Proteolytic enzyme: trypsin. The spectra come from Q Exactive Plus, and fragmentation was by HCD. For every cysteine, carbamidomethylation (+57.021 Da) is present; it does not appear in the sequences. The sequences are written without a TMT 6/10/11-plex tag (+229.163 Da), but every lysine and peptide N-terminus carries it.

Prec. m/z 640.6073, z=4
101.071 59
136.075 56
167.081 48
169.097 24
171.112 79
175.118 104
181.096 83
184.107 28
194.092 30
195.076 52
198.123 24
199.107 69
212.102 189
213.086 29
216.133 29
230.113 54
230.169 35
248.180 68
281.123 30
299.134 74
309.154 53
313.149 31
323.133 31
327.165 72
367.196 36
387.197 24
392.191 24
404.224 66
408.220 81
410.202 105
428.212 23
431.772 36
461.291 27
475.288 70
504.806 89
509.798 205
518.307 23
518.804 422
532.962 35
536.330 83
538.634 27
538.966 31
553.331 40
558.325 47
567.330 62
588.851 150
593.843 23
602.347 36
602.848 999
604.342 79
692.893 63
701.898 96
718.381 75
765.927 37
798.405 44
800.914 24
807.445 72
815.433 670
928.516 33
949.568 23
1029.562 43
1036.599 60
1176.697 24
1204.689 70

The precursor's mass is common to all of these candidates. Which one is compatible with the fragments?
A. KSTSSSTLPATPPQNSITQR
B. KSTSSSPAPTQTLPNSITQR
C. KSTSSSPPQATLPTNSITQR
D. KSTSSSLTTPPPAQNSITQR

Option B. Count the b and y ions that match: 9 for A, 18 for B, 12 for C and 9 for D.

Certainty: confident, 99%
Interpreted peaks:
- b8++, 602.848
- y7, 815.433
- b6++, 518.804
- b6-H2O++, 509.798
- internal PN, 212.102
- y1, 175.118
- b10++, 701.898
- internal PT-H2O, 181.096
- y7++, 408.220
- internal PT-CO, 171.112
- y5, 604.342
- y6, 718.381
- internal PNS, 299.134
- internal PTQ, 327.165
- b12-H2O++, 807.445
- b8, 1204.689
- b5++, 475.288
- internal PT, 199.107
- y3, 404.224
- b10-H2O++, 692.893
- b7++, 567.330
- b6, 1036.599
- imm(Q), 101.071
- internal TQ, 230.113
- internal PTQ-H2O, 309.154
- b7-H2O++, 558.325
- y7-NH3, 798.405
- y9, 1029.562
- b11++, 765.927
- internal PAPT, 367.196
- b4++, 431.772
- cleaved tag, 230.169
- y8, 928.516
- internal PNS-H2O, 281.123
- internal PN-CO, 184.107
- internal PA, 169.097
- y3-NH3, 387.197
- a8, 1176.697
- b5, 949.568
- b8-H2O++, 593.843
- internal PTQT, 428.212